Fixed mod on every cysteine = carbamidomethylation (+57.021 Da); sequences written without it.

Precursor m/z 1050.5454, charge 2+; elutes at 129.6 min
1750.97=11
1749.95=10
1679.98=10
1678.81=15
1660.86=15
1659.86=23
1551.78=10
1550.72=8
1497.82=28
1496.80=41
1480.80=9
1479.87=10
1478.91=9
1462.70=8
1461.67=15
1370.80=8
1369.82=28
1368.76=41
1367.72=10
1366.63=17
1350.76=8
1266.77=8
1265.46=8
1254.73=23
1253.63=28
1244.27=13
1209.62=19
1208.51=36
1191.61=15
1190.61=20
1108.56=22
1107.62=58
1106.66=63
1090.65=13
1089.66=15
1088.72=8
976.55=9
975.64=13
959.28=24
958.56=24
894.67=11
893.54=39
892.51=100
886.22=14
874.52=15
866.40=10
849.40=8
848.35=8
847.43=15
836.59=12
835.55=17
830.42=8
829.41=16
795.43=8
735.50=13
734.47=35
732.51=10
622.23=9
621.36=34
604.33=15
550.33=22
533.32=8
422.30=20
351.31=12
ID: AIQQYQDFLTGTLAQAGFK
Certainty: almost certain, 99%
Modifications: none
Formula: C96H146N24O29
Theoretical neutral mass: 2099.0688 Da
Precursor mass error: +3.6 ppm
Explained intensity: 75%
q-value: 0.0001
Protein: Uncharacterized protein (Bd3433, Q6MHV2)
Taxon: Bdellovibrio bacteriovorus
Observed mass: 2099.076 Da
Peak annotations: y3 (351.31) | y4 (422.30) | y5-NH3 (533.32) | y5 (550.33) | b5 (604.33) | y6 (621.36) | y6 isotope (622.23) | b6 (732.51) | y7 (734.47) | y7 isotope (735.50) | b7-H2O (829.41) | y8 (835.55) | b7 (847.43) | b7 isotope (848.35) | y9-H2O (874.52) | y9 (892.51) | y9 isotope (893.54) | y17²⁺ (958.56) | y11-NH3 or b9-H2O (1089.66) | y11 (1106.66) | b10-H2O (1190.61) | b10 (1208.51) | b10 isotope (1209.62) | y12 (1253.63) | y12 isotope (1254.73) | y13-H2O (1350.76) | b12 (1366.63) | b12 isotope (1367.72) | y13 (1368.76) | y13 isotope (1369.82) | b13-H2O (1461.67) | b13 (1479.87) | b13 isotope (1480.80) | y14 (1496.80) | y14 isotope (1497.82) | b14 (1550.72) | b14 isotope (1551.78) | y15 (1659.86) | b15 (1678.81) | b15 isotope (1679.98) | b16 (1749.95) | b16 isotope (1750.97)

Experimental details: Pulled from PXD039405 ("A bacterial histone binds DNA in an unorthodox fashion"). Conditions of this sample: organism: Bdellovibrio bacteriovorus; material: cells; extract: sucrose gradient top fraction (soluble cytosolic proteins); method: LTQ Orbitrap Velos, CID, 120 min stepped gradient. Protease: trypsin. Fragment ions were generated by CID. Fragments were measured at unit resolution, so match them within 0.5 m/z.